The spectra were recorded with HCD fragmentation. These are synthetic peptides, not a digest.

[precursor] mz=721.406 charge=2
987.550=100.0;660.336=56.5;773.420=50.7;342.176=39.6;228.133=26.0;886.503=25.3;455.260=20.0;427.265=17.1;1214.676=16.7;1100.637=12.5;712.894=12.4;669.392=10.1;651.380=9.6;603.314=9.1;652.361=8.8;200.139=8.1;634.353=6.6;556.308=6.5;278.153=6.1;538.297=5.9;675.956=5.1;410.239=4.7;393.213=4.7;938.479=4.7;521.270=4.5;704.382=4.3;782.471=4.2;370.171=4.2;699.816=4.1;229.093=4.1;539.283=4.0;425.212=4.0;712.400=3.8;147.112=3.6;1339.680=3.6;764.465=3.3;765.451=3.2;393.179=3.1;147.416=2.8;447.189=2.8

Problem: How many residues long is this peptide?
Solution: A total of 13 residues.

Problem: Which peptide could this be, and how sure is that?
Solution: LNNITIIGPLDMK
Reliability: 0.99

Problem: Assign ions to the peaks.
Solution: 147.112 y1; 200.139 a2; 228.133 b2; 229.093 internal NN; 278.153 y2; 342.176 b3; 393.179 y3; 427.265 a4; 455.260 b4; 538.297 b5-18; 539.283 b5-17; 556.308 b5; 603.314 y5; 651.380 b6-18; 652.361 b6-17; 660.336 y6; 669.392 b6; 712.400 parent-18^2; 712.894 parent-17^2; 764.465 b7-18; 765.451 b7-17; 773.420 y7; 782.471 b7; 886.503 y8; 987.550 y9; 1100.637 y10; 1214.676 y11